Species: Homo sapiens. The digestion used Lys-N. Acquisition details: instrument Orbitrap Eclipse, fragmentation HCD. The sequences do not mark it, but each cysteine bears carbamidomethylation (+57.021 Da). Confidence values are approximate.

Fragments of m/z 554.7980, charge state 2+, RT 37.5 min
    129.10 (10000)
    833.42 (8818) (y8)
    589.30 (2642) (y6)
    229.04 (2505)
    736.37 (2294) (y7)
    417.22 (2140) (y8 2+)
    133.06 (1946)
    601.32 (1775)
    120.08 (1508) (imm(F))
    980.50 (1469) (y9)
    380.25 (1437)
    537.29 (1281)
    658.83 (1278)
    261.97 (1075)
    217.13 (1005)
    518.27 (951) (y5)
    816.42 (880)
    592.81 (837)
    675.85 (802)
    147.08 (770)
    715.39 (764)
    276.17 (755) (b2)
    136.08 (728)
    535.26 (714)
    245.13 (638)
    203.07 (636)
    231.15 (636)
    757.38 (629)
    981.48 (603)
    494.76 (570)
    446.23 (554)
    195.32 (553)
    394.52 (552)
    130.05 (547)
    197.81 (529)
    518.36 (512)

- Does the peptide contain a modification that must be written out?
  No, nothing to report.

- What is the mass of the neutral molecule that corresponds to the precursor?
  1107.581 Da [(m/z − 1.00728) × 2].

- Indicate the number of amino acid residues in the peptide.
  It contains 10 residues.

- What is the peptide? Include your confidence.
  KFPFAANSRA [99%]